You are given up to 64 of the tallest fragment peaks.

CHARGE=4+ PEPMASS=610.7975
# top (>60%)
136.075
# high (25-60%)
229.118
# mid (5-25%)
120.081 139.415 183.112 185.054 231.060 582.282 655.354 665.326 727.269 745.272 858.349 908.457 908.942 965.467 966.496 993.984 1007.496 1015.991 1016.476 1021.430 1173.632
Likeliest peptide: DDEFTHLYTLIVRPDNTYEV (0.85)
Modified residues: none | Theoretical neutral mass: 2439.1594 Da | Mass error: +0.6 ppm | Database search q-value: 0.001 | From protein: Calreticulin (CALR, P27797) | Protein positions: 165-184 | Protein's organism: Homo sapiens | Neutral mass: 2439.161 Da
Identified fragments:
120.081: imm F
136.075: imm Y
229.118: y2-H2O
231.060: b2
727.269: b6-H2O
745.272: b6
858.349: b7
908.457: b15++
965.467: b16++
1007.496: b17-NH3++
1015.991: b17++
1021.430: b8

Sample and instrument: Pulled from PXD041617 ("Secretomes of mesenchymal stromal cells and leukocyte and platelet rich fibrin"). Taxonomy: Homo sapiens. Recorded for this sample: material: L-PRF conditioned medium; extract: conditioned medium, 3 kDa ultrafiltration. enzyme=trypsin. Fragmentation was carried out by HCD, with LTQ Orbitrap Elite as the instrument.